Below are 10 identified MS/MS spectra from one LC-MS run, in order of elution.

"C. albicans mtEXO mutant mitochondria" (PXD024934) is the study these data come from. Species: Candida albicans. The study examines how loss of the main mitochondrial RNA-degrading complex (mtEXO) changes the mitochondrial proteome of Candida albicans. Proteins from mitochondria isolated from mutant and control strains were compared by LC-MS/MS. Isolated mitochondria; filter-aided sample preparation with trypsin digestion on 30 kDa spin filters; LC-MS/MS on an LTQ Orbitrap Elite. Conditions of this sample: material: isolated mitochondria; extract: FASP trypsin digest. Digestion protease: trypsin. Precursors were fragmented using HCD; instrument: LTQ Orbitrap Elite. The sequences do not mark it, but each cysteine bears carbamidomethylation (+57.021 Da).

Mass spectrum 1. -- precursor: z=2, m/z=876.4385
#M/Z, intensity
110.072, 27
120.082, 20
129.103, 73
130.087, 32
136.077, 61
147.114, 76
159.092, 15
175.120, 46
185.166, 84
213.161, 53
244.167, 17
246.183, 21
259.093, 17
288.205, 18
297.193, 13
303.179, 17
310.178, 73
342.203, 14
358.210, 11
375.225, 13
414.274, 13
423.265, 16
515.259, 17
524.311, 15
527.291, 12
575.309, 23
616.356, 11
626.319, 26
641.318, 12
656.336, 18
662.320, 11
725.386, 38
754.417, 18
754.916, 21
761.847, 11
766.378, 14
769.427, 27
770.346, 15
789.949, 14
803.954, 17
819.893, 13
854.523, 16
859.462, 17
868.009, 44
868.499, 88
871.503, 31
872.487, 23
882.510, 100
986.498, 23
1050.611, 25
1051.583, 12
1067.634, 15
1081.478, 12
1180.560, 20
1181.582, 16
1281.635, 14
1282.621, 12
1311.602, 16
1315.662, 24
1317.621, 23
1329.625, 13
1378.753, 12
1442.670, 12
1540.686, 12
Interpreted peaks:
- immonium H, 110.072
- immonium F, 120.082
- y1-H2O, 129.103
- y1-NH3, 130.087
- immonium Y, 136.077
- y1, 147.114
- a2, 185.166
- b2, 213.161
- y2, 310.178
- b3, 342.203
- y3, 423.265
- y4, 524.311
- y11++, 641.318
- y13-NH3++, 761.847
- b7, 766.378
- y13++, 770.346
- y14++, 819.893
- y8, 986.498
- b10, 1081.478
- y10, 1180.560
- y11, 1281.635
- b12-H2O, 1311.602
- b12, 1329.625
Proposed peptide: LVEETGHNSNFTLYK (confidence 99%)
Monoisotopic mass: 1750.8526 Da | Mass error: +5.6 ppm | Backbone bonds with an ion: 11 of 14 | Protein: Mitochondrial transcription factor 1 (CAALFM_C202120WA, Q5ALP7) | Position in protein: 100-114
Probable co-eluting peptide: QRLEEILPAKAEEVK (2+), giving y2 246.183, y3 375.225, y5 575.309, b5 656.336, b6 769.427, b7 882.510

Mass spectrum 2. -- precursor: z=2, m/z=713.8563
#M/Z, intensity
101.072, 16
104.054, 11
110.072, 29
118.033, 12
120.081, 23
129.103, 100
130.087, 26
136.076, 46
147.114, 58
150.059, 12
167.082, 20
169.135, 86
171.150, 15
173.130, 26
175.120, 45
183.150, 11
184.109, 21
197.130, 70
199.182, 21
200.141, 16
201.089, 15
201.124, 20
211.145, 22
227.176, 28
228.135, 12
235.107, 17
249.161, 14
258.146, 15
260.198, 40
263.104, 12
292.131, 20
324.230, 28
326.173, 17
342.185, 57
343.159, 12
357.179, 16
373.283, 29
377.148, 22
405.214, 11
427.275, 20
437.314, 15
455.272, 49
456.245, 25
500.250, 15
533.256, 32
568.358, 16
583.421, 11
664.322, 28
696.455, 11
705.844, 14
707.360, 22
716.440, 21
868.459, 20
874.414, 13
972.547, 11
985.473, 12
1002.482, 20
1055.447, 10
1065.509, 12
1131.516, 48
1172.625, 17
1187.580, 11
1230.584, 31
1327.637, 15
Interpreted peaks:
- immonium Q, 101.072
- immonium M, 104.054
- y1, 150.059
- a2, 169.135
- b2, 197.130
- internal PVE, 326.173
- internal VEQ, 357.179
- y11++, 664.322
- y7, 874.414
- y9, 1131.516
- y10, 1230.584
- y11, 1327.637
Proposed peptide: VPVEQNRPEDLM (confidence 99%)
Monoisotopic mass: 1425.6922 Da | Mass error: +4.1 ppm | Backbone bonds with an ion: 5 of 11 | Protein: Asr2p (ASR2, A0A1D8PTU7) | Position in protein: 247-258

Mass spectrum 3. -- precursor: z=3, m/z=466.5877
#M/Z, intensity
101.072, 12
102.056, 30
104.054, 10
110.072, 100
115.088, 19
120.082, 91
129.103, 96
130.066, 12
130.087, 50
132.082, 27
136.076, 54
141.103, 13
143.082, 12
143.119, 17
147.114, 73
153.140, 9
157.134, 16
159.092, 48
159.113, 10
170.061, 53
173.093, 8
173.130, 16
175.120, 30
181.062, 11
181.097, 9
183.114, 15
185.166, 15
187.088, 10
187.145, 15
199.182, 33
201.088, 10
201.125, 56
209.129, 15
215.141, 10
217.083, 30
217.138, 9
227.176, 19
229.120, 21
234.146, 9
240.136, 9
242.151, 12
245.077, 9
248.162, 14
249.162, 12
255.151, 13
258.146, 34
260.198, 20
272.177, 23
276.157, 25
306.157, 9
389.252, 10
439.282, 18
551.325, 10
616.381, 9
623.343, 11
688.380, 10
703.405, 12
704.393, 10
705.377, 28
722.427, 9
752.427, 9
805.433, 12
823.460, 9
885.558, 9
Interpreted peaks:
- immonium E, 102.056
- immonium H, 110.072
- y1-H2O, 129.103
- y2-NH3++, 130.066
- y1-NH3, 130.087
- y1, 147.114
- immonium W, 159.092
- y3-H2O++, 187.088
- y2-H2O, 258.146
- a2, 272.177
- y2, 276.157
- y6, 704.393
- y7, 805.433
Proposed peptide: WIGVHTVTLDEK (confidence 90%)
Monoisotopic mass: 1396.7351 Da | Mass error: +4.4 ppm | Backbone bonds with an ion: 4 of 11 | Protein: TOG domain-containing protein (CAALFM_C108110WA, A0A1D8PEA9) | Position in protein: 668-679

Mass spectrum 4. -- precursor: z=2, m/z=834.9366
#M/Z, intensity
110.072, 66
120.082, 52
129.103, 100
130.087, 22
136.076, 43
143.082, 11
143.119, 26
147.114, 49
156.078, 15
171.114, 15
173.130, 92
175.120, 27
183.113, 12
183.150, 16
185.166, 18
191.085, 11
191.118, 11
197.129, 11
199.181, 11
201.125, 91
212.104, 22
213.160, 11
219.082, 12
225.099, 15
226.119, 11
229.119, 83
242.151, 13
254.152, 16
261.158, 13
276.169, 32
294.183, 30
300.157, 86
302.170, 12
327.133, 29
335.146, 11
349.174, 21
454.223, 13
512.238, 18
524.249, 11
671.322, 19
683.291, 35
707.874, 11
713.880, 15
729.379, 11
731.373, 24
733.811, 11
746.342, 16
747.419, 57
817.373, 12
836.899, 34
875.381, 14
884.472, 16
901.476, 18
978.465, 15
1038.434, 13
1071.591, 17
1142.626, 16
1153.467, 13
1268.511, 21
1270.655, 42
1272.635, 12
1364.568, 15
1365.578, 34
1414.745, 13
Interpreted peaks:
- immonium H, 110.072
- immonium F, 120.082
- y1-H2O, 129.103
- y1-NH3, 130.087
- y1, 147.114
- a2, 201.125
- b2, 229.119
- y2, 294.183
- b3, 300.157
- y7, 884.472
- y11, 1270.655
Proposed peptide: IDAVGTDIHPNIEFK (confidence 90%)
Monoisotopic mass: 1667.8519 Da | Mass error: +4.0 ppm | Backbone bonds with an ion: 6 of 14 | Protein: ubiquitinyl hydrolase 1 (CAALFM_C210050WA, A0A1D8PIM4) | Position in protein: 870-884
Probable co-eluting peptide: LVSDIAGLGIPDKDTR (2+), giving y1 175.120, b2 213.160, y2 276.169, y6 731.373, y8 901.476, y10 1071.591, y11 1142.626

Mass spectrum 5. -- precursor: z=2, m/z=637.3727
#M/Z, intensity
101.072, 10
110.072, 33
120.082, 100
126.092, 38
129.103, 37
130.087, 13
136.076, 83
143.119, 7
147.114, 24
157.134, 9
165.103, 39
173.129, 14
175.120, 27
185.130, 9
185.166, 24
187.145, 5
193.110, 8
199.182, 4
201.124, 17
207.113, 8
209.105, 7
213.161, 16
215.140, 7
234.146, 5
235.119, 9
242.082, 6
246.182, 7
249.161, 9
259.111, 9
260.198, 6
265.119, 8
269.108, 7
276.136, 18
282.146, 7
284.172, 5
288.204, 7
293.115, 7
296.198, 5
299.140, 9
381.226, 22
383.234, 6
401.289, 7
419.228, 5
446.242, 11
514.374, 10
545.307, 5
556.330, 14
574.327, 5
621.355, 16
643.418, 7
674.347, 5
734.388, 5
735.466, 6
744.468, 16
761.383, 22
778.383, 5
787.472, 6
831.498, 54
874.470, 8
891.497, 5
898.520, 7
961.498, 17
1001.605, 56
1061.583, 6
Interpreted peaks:
- immonium Q, 101.072
- immonium H, 110.072
- y1-H2O, 129.103
- y1-NH3, 130.087
- immonium Y, 136.076
- y1, 147.114
- a2, 185.166
- b2, 213.161
- y2, 284.172
- y3, 381.226
- y7, 898.520
- y8, 1061.583
Proposed peptide: VLYYLQLPHK (confidence 99%)
Monoisotopic mass: 1272.7230 Da | Mass error: +6.1 ppm | Backbone bonds with an ion: 5 of 9 | Protein: Small ribosomal subunit protein uS11m (CAALFM_C601980CA, A0A1D8PPR6) | Position in protein: 108-117
Probable co-eluting peptide: LSISISEAEVAR (2+), giving y1 175.120, b2 201.124, y5 545.307, y6 674.347, y7 761.383, y8 874.470, y9 961.498

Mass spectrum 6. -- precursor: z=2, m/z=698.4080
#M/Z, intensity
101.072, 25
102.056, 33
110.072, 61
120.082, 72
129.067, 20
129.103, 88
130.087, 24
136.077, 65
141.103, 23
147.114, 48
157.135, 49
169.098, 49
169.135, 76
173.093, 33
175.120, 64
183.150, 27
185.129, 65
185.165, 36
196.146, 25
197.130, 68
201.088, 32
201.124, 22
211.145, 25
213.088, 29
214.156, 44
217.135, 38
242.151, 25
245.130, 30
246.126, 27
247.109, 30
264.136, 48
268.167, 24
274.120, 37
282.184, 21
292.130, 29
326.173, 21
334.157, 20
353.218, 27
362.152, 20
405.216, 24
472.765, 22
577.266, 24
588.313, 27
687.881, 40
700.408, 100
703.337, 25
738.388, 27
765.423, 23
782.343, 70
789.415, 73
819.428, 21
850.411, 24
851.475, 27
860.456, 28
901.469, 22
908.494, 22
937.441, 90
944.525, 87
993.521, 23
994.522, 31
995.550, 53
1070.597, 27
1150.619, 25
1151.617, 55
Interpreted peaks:
- immonium F, 120.082
- y1-H2O, 129.103
- y1-NH3, 130.087
- y1, 147.114
- a2, 157.135
- b2, 185.129
- internal APV, 268.167
- internal IAP, 282.184
- b4, 353.218
- y10++, 472.765
- y8, 700.408
- y10, 944.525
- b13, 1150.619
Proposed peptide: AIAPVPFPAGAASVK (confidence 90%)
Monoisotopic mass: 1394.7922 Da | Mass error: +6.6 ppm | Backbone bonds with an ion: 6 of 14 | Protein: PAN2-PAN3 deadenylation complex catalytic subunit PAN2 (PAN2, Q5APK0) | Position in protein: 261-275

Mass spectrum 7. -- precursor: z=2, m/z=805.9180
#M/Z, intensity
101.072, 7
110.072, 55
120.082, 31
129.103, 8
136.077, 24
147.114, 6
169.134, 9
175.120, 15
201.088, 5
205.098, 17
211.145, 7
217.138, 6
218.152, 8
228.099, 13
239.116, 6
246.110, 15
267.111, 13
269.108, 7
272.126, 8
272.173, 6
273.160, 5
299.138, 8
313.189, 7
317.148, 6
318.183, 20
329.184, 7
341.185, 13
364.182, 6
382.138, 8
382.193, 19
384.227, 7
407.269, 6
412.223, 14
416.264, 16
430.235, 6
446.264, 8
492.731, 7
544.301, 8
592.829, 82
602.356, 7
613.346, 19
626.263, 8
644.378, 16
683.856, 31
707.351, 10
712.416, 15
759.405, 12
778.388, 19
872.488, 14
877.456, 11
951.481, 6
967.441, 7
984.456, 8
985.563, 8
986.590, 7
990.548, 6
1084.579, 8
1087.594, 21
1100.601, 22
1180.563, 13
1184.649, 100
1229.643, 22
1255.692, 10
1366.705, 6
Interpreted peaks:
- immonium Q, 101.072
- immonium H, 110.072
- y1, 175.120
- a2, 217.138
- b3-H2O, 364.182
- internal HED, 382.138
- b3, 382.193
- y3, 416.264
- b5, 626.263
- y5, 644.378
- y11++, 683.856
- y6, 759.405
- y7, 872.488
- y9, 1100.601
- y10, 1229.643
- y11, 1366.705
Proposed peptide: LMHEDILDLDQLR (confidence 99%)
Monoisotopic mass: 1609.8134 Da | Mass error: +5.0 ppm | Backbone bonds with an ion: 9 of 12 | Protein: Mitochondrial 37S ribosomal protein RSM26 (CAALFM_C504530WA, Q5AK82) | Position in protein: 130-142

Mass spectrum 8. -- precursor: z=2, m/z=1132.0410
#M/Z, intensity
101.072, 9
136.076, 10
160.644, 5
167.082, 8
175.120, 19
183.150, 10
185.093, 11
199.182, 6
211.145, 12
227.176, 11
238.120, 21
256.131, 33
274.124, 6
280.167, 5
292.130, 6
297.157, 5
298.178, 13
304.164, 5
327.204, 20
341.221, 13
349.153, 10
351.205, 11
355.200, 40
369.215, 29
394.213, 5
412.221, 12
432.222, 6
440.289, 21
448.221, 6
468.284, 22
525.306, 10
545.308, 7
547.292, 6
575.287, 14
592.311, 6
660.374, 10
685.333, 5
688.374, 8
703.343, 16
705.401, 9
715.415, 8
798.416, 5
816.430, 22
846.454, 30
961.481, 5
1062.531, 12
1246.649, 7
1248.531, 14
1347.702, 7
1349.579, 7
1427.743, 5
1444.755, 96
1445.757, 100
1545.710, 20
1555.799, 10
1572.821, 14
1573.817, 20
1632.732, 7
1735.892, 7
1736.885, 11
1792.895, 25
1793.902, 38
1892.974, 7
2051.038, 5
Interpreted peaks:
- y1, 175.120
- a2, 199.182
- b2, 227.176
- y2, 304.164
- y10, 1248.531
- y11, 1349.579
- y13, 1545.710
- y14, 1632.732
Proposed peptide: LLICMSPVTPATAEECWER (confidence 90%)
Monoisotopic mass: 2262.0483 Da | Mass error: +8.5 ppm | Backbone bonds with an ion: 7 of 18 | Protein: leucine--tRNA ligase (NAM2, A0A1D8PQ56) | Position in protein: 753-771

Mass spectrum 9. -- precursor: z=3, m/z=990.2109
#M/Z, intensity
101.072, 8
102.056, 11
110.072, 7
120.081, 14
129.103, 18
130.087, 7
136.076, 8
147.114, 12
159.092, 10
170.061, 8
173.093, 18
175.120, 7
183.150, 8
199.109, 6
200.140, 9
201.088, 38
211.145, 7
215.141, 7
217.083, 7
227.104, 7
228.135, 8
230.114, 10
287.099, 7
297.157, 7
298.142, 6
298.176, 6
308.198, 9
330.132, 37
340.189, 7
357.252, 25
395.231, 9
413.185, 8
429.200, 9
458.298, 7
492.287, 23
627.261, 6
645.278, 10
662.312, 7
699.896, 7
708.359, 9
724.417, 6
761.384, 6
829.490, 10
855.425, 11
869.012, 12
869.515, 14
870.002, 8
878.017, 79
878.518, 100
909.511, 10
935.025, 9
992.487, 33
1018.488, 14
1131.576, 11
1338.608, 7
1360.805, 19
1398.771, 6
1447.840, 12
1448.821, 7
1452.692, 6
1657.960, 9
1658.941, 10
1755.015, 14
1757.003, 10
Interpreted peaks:
- immonium Q, 101.072
- immonium E, 102.056
- immonium H, 110.072
- y1-H2O, 129.103
- y1-NH3, 130.087
- y1, 147.114
- a2, 173.093
- internal PI-CO, 183.150
- internal TP, 199.109
- internal LN-CO, 200.140
- b2, 201.088
- internal PI, 211.145
- internal IT, 215.141
- internal SE, 217.083
- internal LN, 228.135
- internal TQ, 230.114
- internal PIS, 298.176
- internal PPI, 308.198
- b3, 330.132
- y3, 357.252
- internal PPIS, 395.231
- b4, 429.200
- y4, 458.298
- internal PPISP, 492.287
- b6-H2O, 627.261
- b6, 645.278
- y13++, 724.417
- y15++, 829.490
- y16-H2O++, 869.012
- y16-NH3++, 869.515
- y16++, 878.017
- y16++ M+1, 878.518
- y8, 909.511
- y17++, 935.025
- y12, 1360.805
- y13, 1447.840
- y15, 1657.960
- y16, 1755.015
Proposed peptide: AEEVSEITQLNPPISPLQIVQSHTPLK (confidence 99%)
Monoisotopic mass: 2967.5917 Da | Mass error: +6.5 ppm | Backbone bonds with an ion: 13 of 26 | Protein: Phosphatidyl synthase (CAALFM_C105160CA, A0A1D8PDH0) | Position in protein: 92-118

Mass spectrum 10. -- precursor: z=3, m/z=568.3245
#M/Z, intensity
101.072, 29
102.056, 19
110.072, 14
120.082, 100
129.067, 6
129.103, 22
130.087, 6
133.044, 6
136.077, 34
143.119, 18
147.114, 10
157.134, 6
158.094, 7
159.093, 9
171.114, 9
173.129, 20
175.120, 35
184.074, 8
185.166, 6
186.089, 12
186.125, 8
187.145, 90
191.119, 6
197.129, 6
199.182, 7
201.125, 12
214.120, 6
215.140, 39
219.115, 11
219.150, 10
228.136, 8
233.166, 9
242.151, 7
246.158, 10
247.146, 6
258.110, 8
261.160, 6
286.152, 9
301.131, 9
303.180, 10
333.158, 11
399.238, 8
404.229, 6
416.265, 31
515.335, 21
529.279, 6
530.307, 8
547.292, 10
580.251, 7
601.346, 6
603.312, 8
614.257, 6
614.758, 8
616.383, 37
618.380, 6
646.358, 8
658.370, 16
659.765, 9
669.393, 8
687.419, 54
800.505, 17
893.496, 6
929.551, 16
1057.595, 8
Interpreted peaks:
- immonium Q, 101.072
- immonium E, 102.056
- immonium F, 120.082
- y1-NH3, 158.094
- internal TV-CO, 173.129
- y1, 175.120
- internal AN, 186.089
- internal NV-CO, 186.125
- a2, 187.145
- internal FA-CO, 191.119
- b2-H2O, 197.129
- internal TV, 201.125
- internal NV, 214.120
- b2, 215.140
- internal FA, 219.115
- internal VQ, 228.136
- internal LF-CO, 233.166
- internal LQ, 242.151
- internal QE, 258.110
- internal LF, 261.160
- y2-NH3, 286.152
- y2, 303.180
- internal FAN, 333.158
- y3-NH3, 399.238
- y3, 416.265
- y4, 515.335
- b5-H2O, 529.279
- b5, 547.292
- y5, 616.383
- b6, 646.358
- y6, 687.419
- y7, 800.505
- y8, 929.551
Proposed peptide: TLFANVQEIATVLQR (confidence 99%)
Monoisotopic mass: 1701.9414 Da | Mass error: +6.0 ppm | Backbone bonds with an ion: 11 of 14 | Protein: Translation initiation factor eIF2 subunit beta (SUI3, A0A1D8PRJ6) | Position in protein: 168-182